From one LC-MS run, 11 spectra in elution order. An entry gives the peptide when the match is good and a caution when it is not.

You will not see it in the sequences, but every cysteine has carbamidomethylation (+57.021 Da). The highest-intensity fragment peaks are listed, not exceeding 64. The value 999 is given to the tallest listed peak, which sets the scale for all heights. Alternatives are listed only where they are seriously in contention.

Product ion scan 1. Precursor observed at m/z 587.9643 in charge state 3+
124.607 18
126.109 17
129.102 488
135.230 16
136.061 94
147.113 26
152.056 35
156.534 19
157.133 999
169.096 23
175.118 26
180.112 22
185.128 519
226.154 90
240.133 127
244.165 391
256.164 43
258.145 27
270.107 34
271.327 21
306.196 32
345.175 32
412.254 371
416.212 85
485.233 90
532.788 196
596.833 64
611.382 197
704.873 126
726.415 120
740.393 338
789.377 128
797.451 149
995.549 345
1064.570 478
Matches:
- ALASEKS(ph)PTADAKPAPK, 99%
Chemical formula: C73H125N20O28P
Species: Homo sapiens
Assignments: 129.102 y1-H2O, 147.113 y1, 157.133 a2, 169.096 PA internal, 185.128 b2, 226.154 y2-H2O, 240.133 EK-H2O internal, 244.165 y2, 256.164 b3, 258.145 EK internal, 306.196 y6++, 345.175 SEK internal, 412.254 y4, 416.212 ASEK internal, 532.788 y11-H3PO4++, 596.833 y12-H3PO4++, 611.382 y6, 704.873 y14-H3PO4++, 726.415 y7, 740.393 y15-H3PO4++, 789.377 y15++, 797.451 y8, 995.549 y10, 1064.570 y11-H3PO4

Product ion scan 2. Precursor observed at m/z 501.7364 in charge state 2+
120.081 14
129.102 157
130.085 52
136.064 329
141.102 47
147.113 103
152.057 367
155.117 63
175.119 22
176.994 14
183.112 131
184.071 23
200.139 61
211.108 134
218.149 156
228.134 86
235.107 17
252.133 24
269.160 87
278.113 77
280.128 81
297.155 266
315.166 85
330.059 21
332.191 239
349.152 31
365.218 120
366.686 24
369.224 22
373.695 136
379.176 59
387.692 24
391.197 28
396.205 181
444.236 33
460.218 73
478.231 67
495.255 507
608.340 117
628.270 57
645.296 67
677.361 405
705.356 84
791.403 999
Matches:
- INS(ph)IYNAK, 99%
Chemical formula: C41H68N11O16P
Species: Homo sapiens
Assignments: 129.102 y1-H2O, 130.085 y1-NH3, 147.113 y1, 200.139 a2, 211.108 b2-NH3, 218.149 y2, 228.134 b2, 278.113 YN internal, 297.155 b3-H3PO4, 315.166 y3-NH3, 332.191 y3, 349.152 YNA internal, 391.197 IYN internal, 396.205 y7-H3PO4++, 478.231 y4-NH3, 495.255 y4, 608.340 y5, 677.361 y6-H3PO4, 791.403 y7-H3PO4

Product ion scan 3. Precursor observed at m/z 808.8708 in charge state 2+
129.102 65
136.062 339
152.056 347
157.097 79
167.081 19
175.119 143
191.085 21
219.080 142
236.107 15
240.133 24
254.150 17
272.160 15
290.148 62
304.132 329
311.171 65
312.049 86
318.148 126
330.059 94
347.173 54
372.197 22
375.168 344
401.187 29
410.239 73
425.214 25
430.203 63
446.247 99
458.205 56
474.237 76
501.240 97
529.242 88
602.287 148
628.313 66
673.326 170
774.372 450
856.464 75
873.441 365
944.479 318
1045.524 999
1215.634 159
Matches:
- GVM(ox)AVTAVTATAAS(ph)DR, 98%
Chemical formula: C62H110N19O27PS
Species: Homo sapiens
Assignments: 129.102 a2, 157.097 b2, 175.119 y1, 191.085 M(ox)A-CO internal, 219.080 M(ox)A internal, 240.133 b3-CH4SO, 254.150 AVT-H2O internal, 272.160 AVT internal, 290.148 y2, 304.132 b3, 311.171 b4-CH4SO, 318.148 VM(ox)A internal, 347.173 a4, 375.168 b4, 410.239 b5-CH4SO, 430.203 y4-H3PO4, 474.237 b5, 501.240 y5-H3PO4, 602.287 y6-H3PO4, 628.313 b7-H2O, 673.326 y7-H3PO4, 774.372 y8-H3PO4, 873.441 y9-H3PO4, 944.479 y10-H3PO4, 1045.524 y11-H3PO4, 1215.634 y13-H3PO4

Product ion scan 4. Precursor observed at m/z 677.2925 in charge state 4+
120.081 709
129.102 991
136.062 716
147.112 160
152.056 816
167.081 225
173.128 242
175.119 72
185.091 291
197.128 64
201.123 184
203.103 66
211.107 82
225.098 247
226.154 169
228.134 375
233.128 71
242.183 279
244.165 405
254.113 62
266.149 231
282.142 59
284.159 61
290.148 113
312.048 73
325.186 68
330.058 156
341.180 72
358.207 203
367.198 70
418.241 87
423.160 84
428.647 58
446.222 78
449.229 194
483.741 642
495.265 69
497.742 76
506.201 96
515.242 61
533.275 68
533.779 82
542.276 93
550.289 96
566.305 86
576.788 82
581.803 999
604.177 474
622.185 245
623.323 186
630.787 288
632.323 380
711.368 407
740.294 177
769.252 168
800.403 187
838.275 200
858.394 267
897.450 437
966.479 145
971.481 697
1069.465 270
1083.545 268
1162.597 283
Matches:
- HSS(ph)ETFSSTTTVTPVS(ph)PSFAHNPK, 85%
- HSSET(ph)FSSTTTVTPVS(ph)PSFAHNPK, 5%
- HS(ph)SETFSSTTTVTPVS(ph)PSFAHNPK, 5%
Localization is not certain.
Chemical formula: C111H170N30O45P2
Species: Homo sapiens
Assignments for the leading candidate: 120.081 imm(F), 129.102 y1-H2O, 147.112 y1, 167.081 PS-H2O internal, 173.128 TV-CO internal, 185.091 PS internal, 197.128 PV internal, 201.123 TV internal, 203.103 TT internal, 225.098 b2, 226.154 y2-H2O, 244.165 y2, 341.180 y3-NH3, 358.207 y3, 423.160 b4-H3PO4, 428.647 b7++, 449.229 y8++, 483.741 y9-H3PO4++, 495.265 y4, 533.275 y10-H3PO4++, 533.779 y10-H3PO4++ M+1, 566.305 y5, 581.803 y11-H3PO4++, 604.177 b5-H2O, 622.185 b5, 630.787 y11++, 632.323 y12-H3PO4++, 769.252 b6, 800.403 y7, 838.275 b7-H2O, 897.450 y8, 966.479 y9-H3PO4, 1162.597 y11-H3PO4

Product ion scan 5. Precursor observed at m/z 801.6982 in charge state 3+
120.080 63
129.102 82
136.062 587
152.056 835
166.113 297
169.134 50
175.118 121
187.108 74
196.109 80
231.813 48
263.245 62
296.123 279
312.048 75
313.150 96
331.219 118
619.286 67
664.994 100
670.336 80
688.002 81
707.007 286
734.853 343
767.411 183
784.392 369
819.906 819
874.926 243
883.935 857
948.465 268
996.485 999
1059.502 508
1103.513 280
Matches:
- VSGS(ph)PEQAVEENLSSYSLDRR, 95%
- VS(ph)GSPEQAVEENLSSYSLDRR, 5%
Localization is not certain.
Chemical formula: C96H156N29O41P
Species: Homo sapiens
Assignments for the leading candidate: 166.113 y2++, 175.118 y1, 187.108 b2, 313.150 b4-H3PO4, 331.219 y2, 670.336 y11++, 734.853 y12++, 784.392 y13++, 819.906 y14++, 874.926 y15-H2O++, 883.935 y15++, 948.465 y16++, 1103.513 y20-H3PO4++

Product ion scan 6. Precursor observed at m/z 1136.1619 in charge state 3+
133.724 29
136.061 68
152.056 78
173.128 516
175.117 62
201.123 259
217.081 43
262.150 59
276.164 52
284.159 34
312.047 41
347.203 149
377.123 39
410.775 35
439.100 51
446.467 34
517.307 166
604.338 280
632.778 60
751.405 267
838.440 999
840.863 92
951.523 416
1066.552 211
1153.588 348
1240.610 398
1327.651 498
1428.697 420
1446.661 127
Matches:
- SLTDPS(ph)QESHTEAISDAETSSSDISFSGIATR, 30%
- SLTDPSQESHTEAIS(ph)DAETSSSDISFSGIATR, 25%
- SLTDPSQES(ph)HTEAISDAETSSSDISFSGIATR, 25%
- SLTDPSQESHT(ph)EAISDAETSSSDISFSGIATR, 15%
Localization is not certain.
Species: Homo sapiens
Assignments for the leading candidate: 173.128 a2, 175.117 y1, 201.123 b2, 217.081 TD internal, 276.164 y2, 284.159 b3-H2O, 347.203 y3, 517.307 y5, 604.338 y6, 751.405 y7, 838.440 y8, 840.863 b16-H3PO4++, 951.523 y9, 1066.552 y10, 1153.588 y11, 1240.610 y12, 1327.651 y13, 1428.697 y14, 1446.661 y28-H3PO4++

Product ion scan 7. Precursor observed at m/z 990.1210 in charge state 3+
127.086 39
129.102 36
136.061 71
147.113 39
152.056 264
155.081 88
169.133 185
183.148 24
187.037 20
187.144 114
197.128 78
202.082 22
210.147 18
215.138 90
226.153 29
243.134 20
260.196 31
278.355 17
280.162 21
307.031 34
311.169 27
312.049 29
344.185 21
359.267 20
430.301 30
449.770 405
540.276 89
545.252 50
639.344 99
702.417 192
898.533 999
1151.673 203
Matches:
- TLENSPIS(ph)SCDTSDTEGPVPVNSAAVLK, 25%
- TLENSPISSCDTS(ph)DTEGPVPVNSAAVLK, 20%
- TLENSPISS(ph)CDTSDTEGPVPVNSAAVLK, 20%
- TLENSPISSCDT(ph)SDTEGPVPVNSAAVLK, 10%
- anything else, 25%
Localization is not certain.
Assignments for the leading candidate: 127.086 GP-CO internal, 129.102 y1-H2O, 147.113 y1, 155.081 GP internal, 187.144 a2, 197.128 b2-H2O, 202.082 NS internal, 215.138 b2, 243.134 LE internal, 260.196 y2, 311.169 PVN internal, 344.185 b3, 359.267 y3, 430.301 y4, 449.770 y9++, 540.276 PVNSAA internal, 545.252 b5, 702.417 y7, 898.533 y9, 1151.673 y12

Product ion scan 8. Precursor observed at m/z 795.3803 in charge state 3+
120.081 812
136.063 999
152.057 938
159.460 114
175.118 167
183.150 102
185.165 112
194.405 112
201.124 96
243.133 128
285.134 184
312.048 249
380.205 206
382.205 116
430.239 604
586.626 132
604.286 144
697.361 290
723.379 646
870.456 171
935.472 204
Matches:
- HFLPLDFSTQVNSSLTS(ph)PTGR, 65%
- HFLPLDFSTQVNSSLT(ph)SPTGR, 10%
- HFLPLDFSTQVNSS(ph)LTSPTGR, 10%
- HFLPLDFSTQVNS(ph)SLTSPTGR, 5%
Localization is not certain.
Species: Homo sapiens
Assignments for the leading candidate: 120.081 imm(F), 175.118 y1, 201.124 SL internal, 285.134 b2, 380.205 b3-H2O, 430.239 y4, 723.379 b6, 870.456 b7

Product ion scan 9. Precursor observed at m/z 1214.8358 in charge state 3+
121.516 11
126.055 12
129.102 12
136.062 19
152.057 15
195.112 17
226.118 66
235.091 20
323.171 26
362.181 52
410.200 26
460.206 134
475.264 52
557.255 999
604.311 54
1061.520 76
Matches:
- (pyro)-QLHLEGASLELS(ph)DDDTESKTS(ph)DVNETQPPQSE, 10%
- (pyro)-QLHLEGASLELS(ph)DDDTES(ph)KTSDVNETQPPQSE, 10%
- (pyro)-QLHLEGASLELSDDDTES(ph)KTS(ph)DVNETQPPQSE, 10%
- (pyro)-QLHLEGASLELS(ph)DDDTESKT(ph)SDVNETQPPQSE, 5%
- anything else, 65%
Localization is not certain.
Assignments for the leading candidate: 195.112 PP internal, 226.118 QP internal, 235.091 y2, 323.171 QPP internal, 362.181 b3, 410.200 b8++, 460.206 y4, 475.264 b4, 557.255 y5, 604.311 b5, 1061.520 b10

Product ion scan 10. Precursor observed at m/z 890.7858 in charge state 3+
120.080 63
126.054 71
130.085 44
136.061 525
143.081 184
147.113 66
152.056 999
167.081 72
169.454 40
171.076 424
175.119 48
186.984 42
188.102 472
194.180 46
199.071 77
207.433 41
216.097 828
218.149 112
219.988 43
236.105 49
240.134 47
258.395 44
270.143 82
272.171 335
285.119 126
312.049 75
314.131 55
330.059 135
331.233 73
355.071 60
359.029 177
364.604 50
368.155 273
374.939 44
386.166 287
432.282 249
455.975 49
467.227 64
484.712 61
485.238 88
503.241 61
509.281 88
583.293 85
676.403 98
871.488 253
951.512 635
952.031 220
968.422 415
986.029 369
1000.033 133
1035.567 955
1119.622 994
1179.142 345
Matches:
- NTSTVVS(ph)PSLLEKDPAFQMITIAK, 90%
Chemical formula: C115H193N28O40PS
Species: Homo sapiens
Assignments: 120.080 imm(F), 130.085 y1-NH3, 147.113 y1, 188.102 a2, 199.071 b2-NH3, 216.097 b2, 218.149 y2, 285.119 b3-H2O, 331.233 y3, 386.166 b4-H2O, 432.282 y4, 485.238 b5-H2O, 503.241 b5, 676.403 y6, 951.512 y17++, 986.029 y18-H3PO4++, 1035.567 y19-H3PO4++, 1119.622 y10, 1179.142 y22-H3PO4++

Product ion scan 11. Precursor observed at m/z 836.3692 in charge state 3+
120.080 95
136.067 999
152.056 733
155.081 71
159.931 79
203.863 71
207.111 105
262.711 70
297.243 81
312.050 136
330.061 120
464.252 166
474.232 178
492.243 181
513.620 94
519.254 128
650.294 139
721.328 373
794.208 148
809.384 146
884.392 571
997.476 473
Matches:
- (pyro)-QLS(ph)PTPGYPSQYQLYAMENTR, 45%
- (pyro)-QLSPT(ph)PGYPSQYQLYAMENTR, 40%
- anything else, 15%
Localization is not certain.
Species: Homo sapiens
Assignments for the leading candidate: 155.081 PG internal, 207.111 b2-H2O, 492.243 b5-H3PO4, 519.254 y4, 650.294 y5, 721.328 y6, 809.384 b8-H3PO4, 884.392 y7, 997.476 y8

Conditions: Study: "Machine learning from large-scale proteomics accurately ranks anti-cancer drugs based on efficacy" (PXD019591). The sample derives from Homo sapiens. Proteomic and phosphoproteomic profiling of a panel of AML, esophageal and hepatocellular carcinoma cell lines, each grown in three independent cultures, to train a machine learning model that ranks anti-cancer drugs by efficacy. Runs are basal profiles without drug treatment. Recorded for this sample: material: cancer cell line. Enzymatic digestion was performed using trypsin. The instrument in this experiment was Q Exactive Plus.